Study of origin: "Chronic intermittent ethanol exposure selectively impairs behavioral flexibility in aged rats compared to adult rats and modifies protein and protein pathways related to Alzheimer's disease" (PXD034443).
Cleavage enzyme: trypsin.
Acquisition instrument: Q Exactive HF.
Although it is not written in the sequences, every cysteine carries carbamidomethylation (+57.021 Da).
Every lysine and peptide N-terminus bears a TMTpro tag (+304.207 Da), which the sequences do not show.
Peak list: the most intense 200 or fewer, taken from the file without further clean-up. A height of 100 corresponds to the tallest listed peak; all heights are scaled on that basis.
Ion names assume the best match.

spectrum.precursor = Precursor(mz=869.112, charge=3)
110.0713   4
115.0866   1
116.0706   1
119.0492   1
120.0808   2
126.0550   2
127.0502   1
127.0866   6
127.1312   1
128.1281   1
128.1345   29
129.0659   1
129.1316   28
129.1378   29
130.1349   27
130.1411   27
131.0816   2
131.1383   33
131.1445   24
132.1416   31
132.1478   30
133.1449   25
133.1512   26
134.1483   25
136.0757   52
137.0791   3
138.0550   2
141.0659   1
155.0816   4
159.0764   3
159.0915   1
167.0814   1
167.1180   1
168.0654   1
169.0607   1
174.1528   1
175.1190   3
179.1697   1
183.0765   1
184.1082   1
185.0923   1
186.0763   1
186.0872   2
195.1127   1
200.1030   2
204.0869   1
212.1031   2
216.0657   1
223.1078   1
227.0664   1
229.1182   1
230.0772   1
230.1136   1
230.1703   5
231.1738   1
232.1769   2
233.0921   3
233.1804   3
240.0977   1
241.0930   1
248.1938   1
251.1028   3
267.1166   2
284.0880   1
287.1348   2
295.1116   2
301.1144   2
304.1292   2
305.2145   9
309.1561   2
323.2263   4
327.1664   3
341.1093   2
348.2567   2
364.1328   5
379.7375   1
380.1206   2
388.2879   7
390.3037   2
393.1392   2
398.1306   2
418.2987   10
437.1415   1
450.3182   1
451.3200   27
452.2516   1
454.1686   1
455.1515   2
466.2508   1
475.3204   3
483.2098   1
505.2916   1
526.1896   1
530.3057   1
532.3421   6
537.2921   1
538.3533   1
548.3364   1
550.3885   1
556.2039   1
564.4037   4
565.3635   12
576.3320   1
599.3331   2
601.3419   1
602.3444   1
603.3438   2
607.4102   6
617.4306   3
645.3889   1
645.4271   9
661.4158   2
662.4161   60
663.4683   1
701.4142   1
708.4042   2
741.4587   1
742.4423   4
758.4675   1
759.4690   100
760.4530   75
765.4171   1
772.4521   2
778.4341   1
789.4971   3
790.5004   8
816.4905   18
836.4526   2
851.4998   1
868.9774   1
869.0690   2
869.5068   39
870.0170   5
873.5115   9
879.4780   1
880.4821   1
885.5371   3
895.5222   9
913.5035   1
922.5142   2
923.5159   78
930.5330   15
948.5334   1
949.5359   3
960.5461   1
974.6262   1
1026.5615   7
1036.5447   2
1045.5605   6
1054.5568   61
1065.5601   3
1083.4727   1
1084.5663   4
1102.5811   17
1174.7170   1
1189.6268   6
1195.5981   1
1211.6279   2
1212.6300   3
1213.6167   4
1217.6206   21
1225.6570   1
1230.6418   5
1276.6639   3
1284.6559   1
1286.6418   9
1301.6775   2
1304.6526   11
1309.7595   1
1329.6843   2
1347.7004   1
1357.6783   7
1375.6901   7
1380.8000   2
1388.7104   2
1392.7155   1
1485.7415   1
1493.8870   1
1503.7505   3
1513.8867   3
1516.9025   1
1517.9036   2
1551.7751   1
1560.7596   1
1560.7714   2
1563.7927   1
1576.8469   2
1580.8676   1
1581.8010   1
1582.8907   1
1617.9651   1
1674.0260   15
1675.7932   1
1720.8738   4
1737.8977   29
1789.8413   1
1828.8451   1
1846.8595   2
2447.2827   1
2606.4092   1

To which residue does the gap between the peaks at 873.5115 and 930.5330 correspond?
The spacing comes out at 57.0215. That corresponds to glycine (G), residue mass 57.0215.

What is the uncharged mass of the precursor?
First m/z − 1.00728, then × 3: 2604.314 Da.

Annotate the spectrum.
759.47 y4 | 923.52 b6 | 760.45 b5 | 1054.56 b7 | 662.42 y3 | 136.08 imm(Y) | 131.14 reporter | 132.14 reporter | 132.15 reporter | 129.14 reporter | 128.13 reporter | 129.13 reporter | 130.14 reporter | 130.13 reporter | 451.32 y1 | 133.15 reporter | 133.14 reporter | 134.15 reporter | 131.14 reporter | 1217.62 b8 | 816.49 y5 | 1102.58 y9 | 930.53 y7 | 565.36 y2 | 1304.65 b9 | 418.30 b1 | 305.21 tag ion | 1286.64 b9-H2O | 895.52 a6 | 873.51 y6 | 645.43 b4 | 1026.56 a7 | 1357.68 b10-H2O | 1375.69 b10 | 532.34 b3 | 127.09 int GP-CO | 1045.56 y8 | 1189.63 a8 | 1230.64 y10 | 742.44 b5-H2O | 155.08 int GP | 1213.62 y10-NH3 | 233.09 int YS-H2O | 475.32 b2 | 1503.75 b11 | 251.10 int YS | 137.08 imm(Y) iso1 | 617.43 a4 | 159.08 int SA | 1276.66 a9 | 131.08 int SA-CO | 1560.77 b12 | 200.10 int AQ | 390.30 a1 | 267.12 int YM-CO | 212.10 int PN | 309.16 int PPN | 1301.68 y11 | 301.11 int QGN[Deamidated] | 1388.71 y12 | 1036.54 b7-H2O | 1846.86 b16 | 186.09 int QG | 295.11 int YM | 287.13 int SAQ | 1347.70 a10 | 645.39 y3-NH3 | 1675.79 b13 | 548.34 y2-NH3 | 913.50 y7-NH3 | 223.11 int YS-CO | 1789.84 b15 | 230.08 int GN[Deamidated]G | 128.13 reporter | 195.11 int PP | 741.46 y4-H2O | 184.11 int PN-CO | 127.13 reporter | 229.12 int LD | 167.12 int PP-CO | 1551.78 y13 | 1828.85 b16-H2O | 141.07 int SA-H2O | 1485.74 b11-H2O | 1284.66 y11-NH3

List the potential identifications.
LGGLDYMYSAQGN[Deamidated]GGGPPNK
Posterior probability: 99%

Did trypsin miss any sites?
No.

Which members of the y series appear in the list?
y1, y2, y3, y4, y5, y6, y7, y8, y9, y10, y11, y12 and y13.